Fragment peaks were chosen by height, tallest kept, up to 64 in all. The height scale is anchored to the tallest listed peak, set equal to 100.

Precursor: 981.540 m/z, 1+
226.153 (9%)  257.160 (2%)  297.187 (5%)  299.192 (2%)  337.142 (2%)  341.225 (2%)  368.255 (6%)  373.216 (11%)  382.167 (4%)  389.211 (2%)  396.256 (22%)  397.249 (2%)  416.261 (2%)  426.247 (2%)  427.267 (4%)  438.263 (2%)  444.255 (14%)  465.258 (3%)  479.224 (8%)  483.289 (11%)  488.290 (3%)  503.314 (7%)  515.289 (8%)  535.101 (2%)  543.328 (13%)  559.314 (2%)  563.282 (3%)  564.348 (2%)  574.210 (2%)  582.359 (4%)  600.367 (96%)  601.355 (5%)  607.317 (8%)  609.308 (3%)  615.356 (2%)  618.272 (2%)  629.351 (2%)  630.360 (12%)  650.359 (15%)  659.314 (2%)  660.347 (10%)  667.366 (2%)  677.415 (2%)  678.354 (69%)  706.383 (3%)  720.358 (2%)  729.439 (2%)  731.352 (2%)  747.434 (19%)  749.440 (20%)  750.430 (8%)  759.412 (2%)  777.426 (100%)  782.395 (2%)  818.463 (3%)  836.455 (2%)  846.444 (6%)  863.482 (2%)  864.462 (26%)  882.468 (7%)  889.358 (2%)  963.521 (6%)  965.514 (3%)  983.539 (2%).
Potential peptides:
* YAFPKAVSV	99%
Calculated monoisotopic mass: 980.5331 Da | Explained intensity: 76% | Protein match: Monocarboxylate transporter 4 (SLC16A3, O15427) | Protein positions: 36-44 | Observed mass: 980.533 Da | Residues the ladder does not order: none
Matched peaks: b7 777.43 | y6 600.37 | b6 678.35 | b8 864.46 | PKAV internal 396.26 | y7 747.43 | a6 650.36 | AFPK internal 444.26 | FPK internal 373.22 | PKAVS internal 483.29 | b6-H2O 660.35 | PK internal 226.15 | b5 607.32 | b4 479.22 | y5 503.31 | precursor-H2O 963.52 | b8-H2O 846.44 | PKA internal 297.19 | y6-H2O 582.36 | b3 382.17 | y8 818.46 | b7-H2O 759.41 | a8 836.46

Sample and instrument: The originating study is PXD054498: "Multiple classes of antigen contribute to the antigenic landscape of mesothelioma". Source organism: Homo sapiens. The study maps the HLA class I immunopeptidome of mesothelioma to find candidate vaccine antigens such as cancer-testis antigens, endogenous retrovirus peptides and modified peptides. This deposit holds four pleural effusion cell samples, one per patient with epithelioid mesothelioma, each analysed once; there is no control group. The sample: material: pleural effusion cells; clinical group: epithelioid malignant pleural mesothelioma; extract: HLA class I peptides (W6/32 immunoprecipitation). Undigested sample; no protease applied. The mass spectrometer was Bruker Daltonics timsTOF series.